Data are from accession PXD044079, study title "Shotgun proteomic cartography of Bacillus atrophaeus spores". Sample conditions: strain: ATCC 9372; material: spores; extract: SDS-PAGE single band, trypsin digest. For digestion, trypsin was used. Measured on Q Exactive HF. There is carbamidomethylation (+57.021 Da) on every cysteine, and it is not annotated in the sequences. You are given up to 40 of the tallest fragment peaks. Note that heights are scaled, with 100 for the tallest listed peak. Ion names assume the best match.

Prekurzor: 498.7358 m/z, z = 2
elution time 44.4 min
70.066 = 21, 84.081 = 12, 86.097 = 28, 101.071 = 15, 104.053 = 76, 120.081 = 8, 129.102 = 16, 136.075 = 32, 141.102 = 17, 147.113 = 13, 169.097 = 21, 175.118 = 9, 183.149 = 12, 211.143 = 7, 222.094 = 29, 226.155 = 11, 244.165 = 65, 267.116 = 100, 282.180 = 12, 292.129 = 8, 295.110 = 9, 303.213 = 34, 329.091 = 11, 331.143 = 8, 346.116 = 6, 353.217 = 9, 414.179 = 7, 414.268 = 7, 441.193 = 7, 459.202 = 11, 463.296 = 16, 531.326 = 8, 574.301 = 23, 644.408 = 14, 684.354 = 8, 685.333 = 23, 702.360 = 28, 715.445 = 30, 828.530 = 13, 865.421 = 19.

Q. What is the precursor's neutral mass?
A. Mass (neutral) 995.457 Da, computed as (m/z − 1.00728) × 2.

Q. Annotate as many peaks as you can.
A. P immonium at 70.066; K-NH3 immonium at 84.081; L/I immonium at 86.097; Q immonium at 101.071; M immonium at 104.053; y1-H2O at 129.102; Y immonium at 136.075; y1 at 147.113; int(LP-CO) at 183.149; int(LP) at 211.143; y2-H2O at 226.155; y2 at 244.165; a2 at 267.116; int(YQ) at 292.129; b2 at 295.110; int(CGL) at 331.143; int(QCG) at 346.116; y4 at 414.268; int(QCGL) at 459.202; y5 at 574.301; y6-NH3 at 685.333; y6 at 702.360; y7 at 865.421

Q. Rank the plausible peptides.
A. MYQCGLPK, confident

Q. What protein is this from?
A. DNA-directed RNA polymerase subunit beta' (rpoC, A0ABM5M3F4), residues 352 to 359.

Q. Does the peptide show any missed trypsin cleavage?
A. No, none.

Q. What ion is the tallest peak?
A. Assignment for m/z 267.116: a2, i.e. the first 2 residues (MY), charge 1+, minus CO.

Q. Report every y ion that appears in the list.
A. y1, y2, y4, y5, y6 and y7.